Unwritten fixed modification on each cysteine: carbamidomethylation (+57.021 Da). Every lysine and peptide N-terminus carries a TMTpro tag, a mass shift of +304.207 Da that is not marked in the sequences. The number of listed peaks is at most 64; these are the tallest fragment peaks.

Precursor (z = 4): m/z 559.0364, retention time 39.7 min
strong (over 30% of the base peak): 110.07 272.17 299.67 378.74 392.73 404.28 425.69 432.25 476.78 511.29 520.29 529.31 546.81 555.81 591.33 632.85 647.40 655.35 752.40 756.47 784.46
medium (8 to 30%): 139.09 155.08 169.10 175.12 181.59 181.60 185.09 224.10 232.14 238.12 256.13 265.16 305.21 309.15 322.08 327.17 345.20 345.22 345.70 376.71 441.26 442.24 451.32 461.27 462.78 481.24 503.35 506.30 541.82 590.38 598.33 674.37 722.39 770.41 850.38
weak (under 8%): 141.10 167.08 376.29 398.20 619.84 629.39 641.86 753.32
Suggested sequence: VVSGHPASAATTPGS[Phospho]PSLGR [0.99]
Molecular formula: C86[13C]7H155N26[15N]2O33P; Bond coverage: 18 of 19; Organism: Mus musculus; Peptide ends: one end was not made by the enzyme
Annotation: y1+ at 175.12; y2+ at 232.14; y3+ at 345.22; y4+ at 432.25; y5+ at 529.31; y5++ at 265.16; y7+ at 753.32; y8+ at 850.38; y8++ at 425.69; b1+ at 404.28; b2+ at 503.35; b3+ at 590.38; b4+ at 647.40; b5+ at 784.46; b5++ at 392.73; b6++ at 441.26; b7++ at 476.78; b8++ at 520.29; b9++ at 555.81; b10++ at 591.33; b11++ at 641.86; y6-H3PO4+ at 598.33; y6-H3PO4++ at 299.67; y7-H3PO4+ at 655.35; y8-H3PO4+ at 752.40; y8-H3PO4++ at 376.71; b4-H2O+ at 629.39; b9-H2O++ at 546.81; b11-H2O++ at 632.85; a1+ at 376.29; a5+ at 756.47; internal-PA-CO at 141.10; internal-PG at 155.08; internal-PS-H2O at 167.08; internal-PA at 169.10; internal-PS at 185.09; internal-PAS-H2O at 238.12; internal-PAS at 256.13; internal-PGS[Phospho] at 322.08; internal-PASA at 327.17; internal-PASAA at 398.20; imm H at 110.07; intact tag at 305.21

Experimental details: The sample derives from Mus musculus. The sample: strain: Collaborative Cross strains (mixed in multiplex); material: heart; treatment: fasted 6 hours; extract: Fe-NTA phosphopeptide enrichment; multiplexed samples: male and female mice of 58 Collaborative Cross strains plus pooled reference. The proteins had been digested by trypsin. Fragmentation mode: HCD.